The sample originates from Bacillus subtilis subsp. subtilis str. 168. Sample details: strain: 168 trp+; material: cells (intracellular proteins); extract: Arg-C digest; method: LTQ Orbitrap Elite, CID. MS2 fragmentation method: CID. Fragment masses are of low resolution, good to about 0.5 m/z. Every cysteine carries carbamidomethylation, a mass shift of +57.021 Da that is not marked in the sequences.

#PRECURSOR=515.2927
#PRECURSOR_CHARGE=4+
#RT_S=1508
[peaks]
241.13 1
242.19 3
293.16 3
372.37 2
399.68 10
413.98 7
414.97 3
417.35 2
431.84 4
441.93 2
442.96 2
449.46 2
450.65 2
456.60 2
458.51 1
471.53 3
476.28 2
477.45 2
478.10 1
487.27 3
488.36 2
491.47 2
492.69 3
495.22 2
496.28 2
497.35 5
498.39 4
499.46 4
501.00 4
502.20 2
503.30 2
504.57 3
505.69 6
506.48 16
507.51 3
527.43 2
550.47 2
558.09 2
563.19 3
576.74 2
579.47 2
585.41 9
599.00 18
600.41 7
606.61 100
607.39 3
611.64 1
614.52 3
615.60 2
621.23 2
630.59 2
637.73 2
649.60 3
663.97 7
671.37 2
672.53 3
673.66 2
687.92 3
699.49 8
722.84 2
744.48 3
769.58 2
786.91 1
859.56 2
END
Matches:
1. LKPM(+15.99)KTFPVVRDLQVDR, 99%
Elemental formula: C92H156N26O25S
Calculated monoisotopic mass: 2057.1456 Da
Precursor mass error: -1.9 ppm
Cleavages seen: 6 of 16
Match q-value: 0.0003
Source protein: Succinate dehydrogenase iron-sulfur subunit (sdhB, P08066)
Location: 97-113
Neutral mass: 2057.142 Da
Residues whose order the peaks leave open: L1-K2, P3-K5, P8-V9, R11-R17
Ions assigned:
| m/z | ion |
|---|---|
| 606.61 | y15+++ |
| 599.00 | y10++ |
| 399.68 | y10+++ |
| 501.00 | y8++ |
| 242.19 | b2 |
| 672.53 | y11++ |
| 614.52 | b5 |
| 579.47 | b10++ |